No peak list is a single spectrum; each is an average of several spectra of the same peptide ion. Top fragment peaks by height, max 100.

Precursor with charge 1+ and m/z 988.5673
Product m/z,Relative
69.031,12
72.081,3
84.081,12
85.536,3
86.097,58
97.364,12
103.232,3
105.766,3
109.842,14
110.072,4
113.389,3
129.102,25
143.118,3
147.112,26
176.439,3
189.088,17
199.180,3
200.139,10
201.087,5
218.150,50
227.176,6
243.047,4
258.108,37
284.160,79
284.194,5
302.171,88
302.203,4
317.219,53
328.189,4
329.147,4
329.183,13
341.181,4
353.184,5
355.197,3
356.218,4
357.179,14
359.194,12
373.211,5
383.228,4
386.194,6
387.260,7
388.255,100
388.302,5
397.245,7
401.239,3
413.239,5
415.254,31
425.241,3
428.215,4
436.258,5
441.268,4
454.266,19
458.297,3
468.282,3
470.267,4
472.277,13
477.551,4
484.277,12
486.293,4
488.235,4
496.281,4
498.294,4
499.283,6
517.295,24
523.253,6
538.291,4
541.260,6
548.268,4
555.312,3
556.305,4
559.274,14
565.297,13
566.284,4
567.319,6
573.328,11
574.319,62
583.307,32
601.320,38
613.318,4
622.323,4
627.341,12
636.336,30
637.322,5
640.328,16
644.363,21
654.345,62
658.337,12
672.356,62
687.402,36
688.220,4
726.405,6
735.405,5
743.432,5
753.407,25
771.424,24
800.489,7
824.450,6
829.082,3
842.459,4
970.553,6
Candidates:
1. STLLGEAVAK, almost certain, 99%
Modified residues: none; Chemical formula: C43H77N11O15; Calculated mass: 987.5601 Da; Matched intensity: 70%; From protein: Mannose-6-phosphate isomerase (manA, P00946); Species: Escherichia coli
Fragment ions:
| m/z | ion |
|---|---|
| 72.081 | imm V |
| 84.081 | imm K-NH3 |
| 86.097 | imm L/I |
| 129.102 | y1-H2O |
| 147.112 | y1 |
| 189.088 | b2 |
| 199.180 | internal LL-CO |
| 200.139 | y2-H2O |
| 201.087 | internal EA |
| 218.150 | y2 |
| 227.176 | internal LL |
| 258.108 | internal GEA |
| 284.194 | internal LLG |
| 302.171 | b3 |
| 317.219 | y3 |
| 357.179 | internal GEAV |
| 387.260 | a4 |
| 388.255 | y4 |
| 413.239 | internal LLGE |
| 415.254 | b4 |
| 454.266 | b5-H2O |
| 472.277 | b5 |
| 499.283 | y5-H2O |
| 517.295 | y5 |
| 556.305 | y6-H2O |
| 573.328 | a6 |
| 574.319 | y6 |
| 583.307 | b6-H2O |
| 601.320 | b6 |
| 644.363 | a7 |
| 654.345 | b7-H2O |
| 672.356 | b7 |
| 687.402 | y7 |
| 743.432 | a8 |
| 753.407 | b8-H2O |
| 771.424 | b8 |
| 800.489 | y8 |
| 824.450 | b9-H2O |
| 842.459 | b9 |
| 970.553 | prec-H2O |

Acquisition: Organism: Escherichia coli. Fragmentation was carried out by HCD.